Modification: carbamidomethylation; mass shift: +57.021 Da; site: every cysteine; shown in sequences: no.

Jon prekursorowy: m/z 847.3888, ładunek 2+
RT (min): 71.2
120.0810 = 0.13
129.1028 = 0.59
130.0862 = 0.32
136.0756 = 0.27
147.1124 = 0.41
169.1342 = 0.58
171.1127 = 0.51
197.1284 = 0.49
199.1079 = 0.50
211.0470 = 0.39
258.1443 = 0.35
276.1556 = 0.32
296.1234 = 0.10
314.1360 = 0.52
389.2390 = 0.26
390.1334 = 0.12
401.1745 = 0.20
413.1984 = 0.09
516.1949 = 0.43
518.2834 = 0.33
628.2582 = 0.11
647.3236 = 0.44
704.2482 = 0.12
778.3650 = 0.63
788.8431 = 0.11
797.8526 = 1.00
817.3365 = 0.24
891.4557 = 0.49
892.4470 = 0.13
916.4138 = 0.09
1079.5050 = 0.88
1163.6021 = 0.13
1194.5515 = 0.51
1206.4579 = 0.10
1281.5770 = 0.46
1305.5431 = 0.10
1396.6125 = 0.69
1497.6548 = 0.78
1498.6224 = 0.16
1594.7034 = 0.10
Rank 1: VPTDSDGMIMEELEK
ID confidence: 0.99
Calculated mass: 1692.7586 Da; Share of listed intensity explained: 86%; Bonds covered: 13 of 14; Protein: Aminotransferase (CD630_36640, Q181R8); Position in protein: 143-157; Cleavage: one end was not made by the enzyme; Order not shown by the fragments: G7-M8
Annotation: y(14)^2 (797.85); y(9) (1079.51); y(13) (1497.65); y(12) (1396.61); y(6) (778.37); y(1)-H2O (129.10); a(2) (169.13); internal-PTD (314.14); internal-PT-CO (171.11); y(10) (1194.55); internal-PT (199.11); y(7) (891.46); b(2) (197.13); y(11) (1281.58); y(5) (647.32); internal-PTDSD (516.19); y(1) (147.11); y(2)-H2O (258.14); y(4) (518.28); y(1)-NH3 (130.09); y(2) (276.16); y(3) (389.24); internal-MEE (390.13); y(14)-H2O^2 (788.84); y(14) (1594.70); internal-PTD-H2O (296.12); b(12) (1305.54); b(4) (413.20); b(9) (916.41)

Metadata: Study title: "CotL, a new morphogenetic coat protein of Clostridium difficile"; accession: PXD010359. The biological source of the sample is Clostridioides difficile 630. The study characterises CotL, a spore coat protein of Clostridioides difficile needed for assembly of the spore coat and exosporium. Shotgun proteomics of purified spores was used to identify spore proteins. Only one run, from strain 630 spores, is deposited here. Recorded for this sample: strain: 630; material: spores; extract: total spore proteins, urea 8 M. Protease for the digest: trypsin. Spectra were acquired by HCD fragmentation; the instrument was Q Exactive HF.